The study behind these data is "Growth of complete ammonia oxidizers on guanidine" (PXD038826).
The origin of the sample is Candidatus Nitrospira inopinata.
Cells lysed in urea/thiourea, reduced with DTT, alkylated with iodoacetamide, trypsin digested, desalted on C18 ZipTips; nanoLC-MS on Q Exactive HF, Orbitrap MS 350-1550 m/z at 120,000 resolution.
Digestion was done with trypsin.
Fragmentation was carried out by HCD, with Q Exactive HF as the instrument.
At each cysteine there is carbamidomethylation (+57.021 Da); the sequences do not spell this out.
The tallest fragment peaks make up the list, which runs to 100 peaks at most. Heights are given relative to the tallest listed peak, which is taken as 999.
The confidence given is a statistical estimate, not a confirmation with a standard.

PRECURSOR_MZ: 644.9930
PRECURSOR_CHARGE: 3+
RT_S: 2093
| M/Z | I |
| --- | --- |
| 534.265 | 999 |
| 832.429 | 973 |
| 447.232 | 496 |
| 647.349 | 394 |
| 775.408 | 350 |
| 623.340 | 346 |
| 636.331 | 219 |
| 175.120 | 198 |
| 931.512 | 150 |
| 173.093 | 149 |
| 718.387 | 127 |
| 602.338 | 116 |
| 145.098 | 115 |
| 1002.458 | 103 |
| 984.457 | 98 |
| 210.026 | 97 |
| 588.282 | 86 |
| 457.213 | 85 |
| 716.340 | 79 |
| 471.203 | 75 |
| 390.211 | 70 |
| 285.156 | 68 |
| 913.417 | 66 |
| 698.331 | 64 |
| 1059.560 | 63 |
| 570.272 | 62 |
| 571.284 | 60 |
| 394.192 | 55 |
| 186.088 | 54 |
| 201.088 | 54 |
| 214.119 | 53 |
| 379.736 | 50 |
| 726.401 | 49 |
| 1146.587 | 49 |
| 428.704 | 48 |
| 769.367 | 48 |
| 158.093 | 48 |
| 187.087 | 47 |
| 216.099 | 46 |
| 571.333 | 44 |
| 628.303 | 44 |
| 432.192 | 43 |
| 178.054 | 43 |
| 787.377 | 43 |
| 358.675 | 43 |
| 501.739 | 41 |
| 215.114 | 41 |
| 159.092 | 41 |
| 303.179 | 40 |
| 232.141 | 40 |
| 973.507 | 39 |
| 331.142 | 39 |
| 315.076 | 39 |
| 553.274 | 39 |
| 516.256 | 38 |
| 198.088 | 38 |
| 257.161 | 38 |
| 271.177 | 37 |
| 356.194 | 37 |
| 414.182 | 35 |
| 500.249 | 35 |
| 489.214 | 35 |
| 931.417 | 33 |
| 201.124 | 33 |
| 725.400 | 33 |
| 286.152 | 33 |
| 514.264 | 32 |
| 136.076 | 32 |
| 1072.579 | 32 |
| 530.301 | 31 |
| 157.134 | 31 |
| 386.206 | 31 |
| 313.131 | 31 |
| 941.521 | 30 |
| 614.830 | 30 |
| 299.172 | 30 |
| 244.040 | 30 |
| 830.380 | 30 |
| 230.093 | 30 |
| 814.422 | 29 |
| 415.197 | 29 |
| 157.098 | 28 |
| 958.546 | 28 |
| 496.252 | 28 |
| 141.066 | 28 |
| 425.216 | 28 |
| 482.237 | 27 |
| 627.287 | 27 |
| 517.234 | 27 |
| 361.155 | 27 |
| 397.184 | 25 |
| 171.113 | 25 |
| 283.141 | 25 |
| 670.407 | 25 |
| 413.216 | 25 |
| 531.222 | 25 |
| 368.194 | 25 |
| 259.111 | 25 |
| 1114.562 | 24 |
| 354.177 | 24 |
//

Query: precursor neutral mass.
Evaluating 3 × (m/z − 1.00728) gives 1931.957 Da.

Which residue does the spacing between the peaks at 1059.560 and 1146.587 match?
The two peaks differ by 87.027; this matches serine (S), residue mass 87.032.

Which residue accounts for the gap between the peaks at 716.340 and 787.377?
A gap of 71.037 fits alanine (A), residue mass 71.037.

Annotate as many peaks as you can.
175.120 is y1 | 232.141 is y2 | 303.179 is y3 | 390.211 is y4 | 447.232 is y5 | 534.265 is y6 | 647.349 is y7 | 718.387 is y8 | 775.408 is y9 | 832.429 is y10 | 1059.560 is y13 | 1146.587 is y14 | 173.093 is b2 | 361.155 is b4 | 432.192 is b5 | 489.214 is b6 | 588.282 is b7 | 716.340 is b9 | 787.377 is b10 | 158.093 is y1-NH3 | 215.114 is y2-NH3 | 286.152 is y3-NH3 | 516.256 is y6-H2O | 517.234 is y6-NH3 | 814.422 is y10-H2O | 414.182 is b5-H2O | 471.203 is b6-H2O | 570.272 is b7-H2O | 627.287 is b8-H2O | 698.331 is b9-H2O | 769.367 is b10-H2O | 913.417 is b12-H2O | 984.457 is b13-H2O | 145.098 is a2 | 157.098 is internal GV | 171.113 is internal AV | 186.088 is internal GAG | 198.088 is internal ASG-H2O | 201.124 is internal IS | 214.119 is internal GVG | 216.099 is internal ASG | 285.156 is internal GAGV | 299.172 is internal VGAA | 331.142 is internal AMGA

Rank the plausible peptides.
TAMGAGVGAASGAVGGAISGSAGR - 0.99

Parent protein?
Glycine-zipper-containing OmpA-like membrane domain-containing protein (NITINOP_0180, A0A0S4KS44), residues 71 to 94.